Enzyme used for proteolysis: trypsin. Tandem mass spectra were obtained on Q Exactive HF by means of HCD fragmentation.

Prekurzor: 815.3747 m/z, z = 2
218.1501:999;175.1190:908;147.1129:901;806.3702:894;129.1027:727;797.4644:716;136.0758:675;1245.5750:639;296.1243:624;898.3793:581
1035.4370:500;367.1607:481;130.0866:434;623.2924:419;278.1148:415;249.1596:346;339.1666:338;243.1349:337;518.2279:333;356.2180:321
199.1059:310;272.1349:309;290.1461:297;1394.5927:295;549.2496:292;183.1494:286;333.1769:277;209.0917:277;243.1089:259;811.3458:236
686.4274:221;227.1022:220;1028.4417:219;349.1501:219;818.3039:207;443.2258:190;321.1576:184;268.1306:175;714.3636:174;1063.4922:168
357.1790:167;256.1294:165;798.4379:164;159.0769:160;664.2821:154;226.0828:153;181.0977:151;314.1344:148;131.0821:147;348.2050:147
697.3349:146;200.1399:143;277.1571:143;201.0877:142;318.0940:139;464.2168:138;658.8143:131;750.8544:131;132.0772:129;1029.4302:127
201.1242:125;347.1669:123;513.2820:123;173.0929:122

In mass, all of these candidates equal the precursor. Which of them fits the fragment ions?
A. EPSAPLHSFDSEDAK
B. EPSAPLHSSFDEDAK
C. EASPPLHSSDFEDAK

A (EPSAPLHSFDSEDAK). Matches (b and y ions) = 15 for A, 13 for B and 11 for C.

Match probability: 99%
Assigned peaks:
y1-H2O	129.1027
y1-NH3	130.0866
internal SA-CO	131.0821
y1	147.1129
internal SA	159.0769
a2	199.1059
y2-H2O	200.1399
y2-NH3	201.1242
b2-H2O	209.0917
y2	218.1501
b2	227.1022
internal PSA	256.1294
b3-H2O	296.1243
b3	314.1344
y3	333.1769
internal PLH	348.2050
b4-H2O	367.1607
b5-H2O	464.2168
y9++	518.2279
y5	549.2496
y11++	623.2924
y12++	658.8143
y6	664.2821
internal PLHSFD	697.3349
b7-H2O	714.3636
y14++	750.8544
parent-H2O++	806.3702
y7	811.3458
y8	898.3793
y9	1035.4370
b10-H2O	1063.4922
y11	1245.5750
b13-H2O	1394.5927